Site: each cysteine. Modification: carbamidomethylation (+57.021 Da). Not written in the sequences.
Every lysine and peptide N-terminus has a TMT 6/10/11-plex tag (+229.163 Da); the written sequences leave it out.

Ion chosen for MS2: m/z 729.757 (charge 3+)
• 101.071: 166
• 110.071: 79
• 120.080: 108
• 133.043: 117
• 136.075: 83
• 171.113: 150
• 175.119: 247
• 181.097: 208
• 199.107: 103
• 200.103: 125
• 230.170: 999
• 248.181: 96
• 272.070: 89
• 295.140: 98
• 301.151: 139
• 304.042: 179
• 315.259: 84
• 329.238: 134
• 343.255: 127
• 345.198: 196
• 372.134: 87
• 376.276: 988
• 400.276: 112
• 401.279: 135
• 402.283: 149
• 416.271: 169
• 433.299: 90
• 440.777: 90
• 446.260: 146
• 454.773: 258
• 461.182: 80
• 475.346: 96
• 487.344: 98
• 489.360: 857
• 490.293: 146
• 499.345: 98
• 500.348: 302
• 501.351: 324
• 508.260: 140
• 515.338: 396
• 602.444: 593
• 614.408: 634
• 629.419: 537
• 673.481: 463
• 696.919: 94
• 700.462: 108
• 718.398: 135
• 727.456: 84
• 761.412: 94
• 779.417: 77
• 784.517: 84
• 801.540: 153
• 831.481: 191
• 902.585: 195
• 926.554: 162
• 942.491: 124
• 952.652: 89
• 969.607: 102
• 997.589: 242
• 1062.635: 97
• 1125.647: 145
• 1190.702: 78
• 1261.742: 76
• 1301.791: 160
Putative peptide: VSVVNPTAQCTQALLK - 99%
PTMs: only the fixed ones
Molecular formula: C90[13C]8H169N23[15N]2O28S
Theoretical neutral mass: 2186.2499 Da
Cleavages seen: 13 of 15
Species: Rattus norvegicus
Labelled peaks: intact tag (230.170), y1 (376.276), y2 (489.360), b4 (614.408), y3 (602.444), y4 (673.481), b3 (515.338), b8 (997.589), internal PT-H2O (181.097), y6 (902.585), b2 (416.271), imm Q (101.071), b7 (926.554), y5 (801.540), internal PT-CO (171.113), b9 (1125.647), internal TAQ (301.151), b1 (329.238), internal AQ (200.103), imm C(cam) (133.043), internal PT (199.107), a3 (487.344), y5-NH3 (784.517), internal TAQC (461.182)

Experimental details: Species of origin: Rattus norvegicus. Sample conditions: strain: INS-1E; material: cell lysate; medium: Krebs-Ringer bicarbonate HEPES buffer; multiplexed conditions: high glucose 16.7 mM and low glucose 2.5 mM at 5, 30 and 60 min. The proteins were cleaved with trypsin. The mass spectrometer used for acquisition was LTQ Orbitrap Elite.